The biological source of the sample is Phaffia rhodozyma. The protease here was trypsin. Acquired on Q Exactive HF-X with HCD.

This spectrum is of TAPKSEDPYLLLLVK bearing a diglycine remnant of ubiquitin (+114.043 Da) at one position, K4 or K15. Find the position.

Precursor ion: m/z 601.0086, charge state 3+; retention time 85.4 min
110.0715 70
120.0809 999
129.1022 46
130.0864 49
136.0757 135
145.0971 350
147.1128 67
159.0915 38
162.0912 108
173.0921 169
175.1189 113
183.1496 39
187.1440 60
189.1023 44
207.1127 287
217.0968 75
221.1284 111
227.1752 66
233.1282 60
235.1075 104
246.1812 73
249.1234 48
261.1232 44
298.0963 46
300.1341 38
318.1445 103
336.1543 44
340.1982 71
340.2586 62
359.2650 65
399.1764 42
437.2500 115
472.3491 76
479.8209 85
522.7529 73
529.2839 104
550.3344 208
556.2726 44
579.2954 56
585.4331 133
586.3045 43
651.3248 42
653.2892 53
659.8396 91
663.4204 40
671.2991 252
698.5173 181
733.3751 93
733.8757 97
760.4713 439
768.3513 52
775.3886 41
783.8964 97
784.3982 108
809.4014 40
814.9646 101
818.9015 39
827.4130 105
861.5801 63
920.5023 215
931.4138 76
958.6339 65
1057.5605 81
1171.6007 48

Localized to K4: TAPK[GG]SEDPYLLLLVK. There is a fit between y(8)++ at 479.8209, y(5) at 585.4331 and y(6) at 698.5173 and K4, and none between y(8)++ at 479.8209, y(5) at 585.4331 and y(6) at 698.5173 and K15.

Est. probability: 0.99
Annotation: 147.1128 = y(1), 246.1812 = y(2), 359.2650 = y(3), 472.3491 = y(4), 585.4331 = y(5), 698.5173 = y(6), 861.5801 = y(7), 958.6339 = y(8), 479.8209 = y(8)++, 814.9646 = y(13)++, 173.0921 = b(2), 129.1022 = y(1)-H2O, 130.0864 = y(1)-NH3, 145.0971 = a(2), 340.2586 = internal LLL, 556.2726 = internal PK[GG]SE, 671.2991 = internal PK[GG]SED, 768.3513 = internal PK[GG]SEDP, 136.0757 = Imm-Y
Further peaks fit a co-eluting peptide: FSTFFNHC[Carbamidomethyl]PILYVR [z=3] - 175.1189 = y(1), 235.1075 = b(2), 336.1543 = b(3), 437.2500 = y(3), 550.3344 = y(4), 663.4204 = y(5), 760.4713 = y(6), 920.5023 = y(7), 1057.5605 = y(8), 1171.6007 = y(9)